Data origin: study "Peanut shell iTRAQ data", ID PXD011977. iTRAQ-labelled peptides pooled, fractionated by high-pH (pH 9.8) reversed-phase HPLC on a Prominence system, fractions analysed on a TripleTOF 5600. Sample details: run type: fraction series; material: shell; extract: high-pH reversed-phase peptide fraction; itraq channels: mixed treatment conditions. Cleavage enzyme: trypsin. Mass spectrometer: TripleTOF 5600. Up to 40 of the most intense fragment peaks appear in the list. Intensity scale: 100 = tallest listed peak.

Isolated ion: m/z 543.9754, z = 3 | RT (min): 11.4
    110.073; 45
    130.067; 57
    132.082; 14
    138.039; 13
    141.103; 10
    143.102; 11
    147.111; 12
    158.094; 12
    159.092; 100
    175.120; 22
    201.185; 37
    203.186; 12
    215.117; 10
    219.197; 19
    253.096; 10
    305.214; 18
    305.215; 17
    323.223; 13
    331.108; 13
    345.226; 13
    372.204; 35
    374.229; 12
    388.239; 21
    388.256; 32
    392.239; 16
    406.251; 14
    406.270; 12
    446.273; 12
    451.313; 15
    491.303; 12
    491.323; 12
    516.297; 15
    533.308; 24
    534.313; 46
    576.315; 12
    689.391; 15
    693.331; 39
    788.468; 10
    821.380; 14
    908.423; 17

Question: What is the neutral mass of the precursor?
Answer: With 1.00728 as the proton mass, (m/z − 1.00728) × 3 = 1628.904 Da.

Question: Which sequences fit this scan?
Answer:
  [+304.2054]-SVHDVVLVGGSTR (confidence 99%)

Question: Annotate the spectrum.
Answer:
110.07 → imm(H)
158.09 → y1-17
175.12 → y1
305.21 → cleaved tag
372.20 → b4^2
392.24 → b1
491.32 → b2
576.32 → y6
689.39 → y7
788.47 → y8

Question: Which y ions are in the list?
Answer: y1, y6, y7 and y8.

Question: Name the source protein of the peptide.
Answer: Heat shock cognate 70 kDa protein (Ahy_B03g068396, A0A445A9Y6), residues 344 to 356 (shared; other genes: 3).

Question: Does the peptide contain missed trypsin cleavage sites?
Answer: No missed sites.